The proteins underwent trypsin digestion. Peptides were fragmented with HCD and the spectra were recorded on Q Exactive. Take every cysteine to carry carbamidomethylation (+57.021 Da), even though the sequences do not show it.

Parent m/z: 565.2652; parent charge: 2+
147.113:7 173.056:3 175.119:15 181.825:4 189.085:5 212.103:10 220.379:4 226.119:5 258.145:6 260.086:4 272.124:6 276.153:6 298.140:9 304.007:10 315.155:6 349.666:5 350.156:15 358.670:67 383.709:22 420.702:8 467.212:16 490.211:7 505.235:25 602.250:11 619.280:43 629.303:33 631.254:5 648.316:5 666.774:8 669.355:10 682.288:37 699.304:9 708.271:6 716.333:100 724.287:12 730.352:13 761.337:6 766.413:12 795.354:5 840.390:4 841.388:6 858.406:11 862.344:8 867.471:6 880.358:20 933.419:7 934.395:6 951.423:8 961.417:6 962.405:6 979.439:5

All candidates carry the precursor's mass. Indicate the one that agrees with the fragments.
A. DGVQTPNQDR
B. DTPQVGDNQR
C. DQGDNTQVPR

DGVQTPNQDR, option A.

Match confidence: high
Interpreted peaks: b2 (173.056), y1 (175.119), b3 (272.124), y5++ (315.155), y7-H2O++ (420.702), y5 (629.303), y6 (730.352), b8 (840.390), y7-NH3 (841.388), y7 (858.406)